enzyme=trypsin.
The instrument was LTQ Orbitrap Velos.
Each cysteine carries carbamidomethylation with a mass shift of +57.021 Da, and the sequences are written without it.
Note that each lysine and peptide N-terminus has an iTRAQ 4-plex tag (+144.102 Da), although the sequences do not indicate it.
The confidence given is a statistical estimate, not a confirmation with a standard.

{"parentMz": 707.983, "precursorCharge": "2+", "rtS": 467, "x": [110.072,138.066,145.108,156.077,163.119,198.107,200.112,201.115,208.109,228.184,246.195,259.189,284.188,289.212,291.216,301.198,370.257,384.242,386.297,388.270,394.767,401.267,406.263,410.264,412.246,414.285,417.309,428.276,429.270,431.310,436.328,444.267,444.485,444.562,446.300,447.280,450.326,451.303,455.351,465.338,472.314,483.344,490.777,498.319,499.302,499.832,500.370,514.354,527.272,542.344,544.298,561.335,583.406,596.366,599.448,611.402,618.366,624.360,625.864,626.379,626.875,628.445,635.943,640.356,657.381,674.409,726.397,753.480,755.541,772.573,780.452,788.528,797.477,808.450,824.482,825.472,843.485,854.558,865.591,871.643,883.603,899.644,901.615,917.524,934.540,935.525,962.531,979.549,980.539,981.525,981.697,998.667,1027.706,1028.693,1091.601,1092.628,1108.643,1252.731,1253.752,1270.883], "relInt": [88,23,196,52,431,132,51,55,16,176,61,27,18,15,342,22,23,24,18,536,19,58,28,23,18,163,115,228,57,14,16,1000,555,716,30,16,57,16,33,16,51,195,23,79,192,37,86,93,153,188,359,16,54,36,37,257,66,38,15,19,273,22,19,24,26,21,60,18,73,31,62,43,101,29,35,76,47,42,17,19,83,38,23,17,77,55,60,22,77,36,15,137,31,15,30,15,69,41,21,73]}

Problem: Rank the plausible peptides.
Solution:
1. KPLKQPK (fairly high)

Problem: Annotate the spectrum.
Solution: 291.216 y1 | 370.257 y2-H2O | 388.270 y2 | 394.767 y4 2+ | 417.309 b1 | 450.326 b4 2+ | 498.319 y3-H2O | 499.302 y3-NH3 | 499.832 y6 2+ | 599.448 a3 | 788.528 y4 | 899.644 b4 | 901.615 y5 | 998.667 y6 | 1027.706 b5

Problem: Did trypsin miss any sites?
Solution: Missed sites: 1, after K4.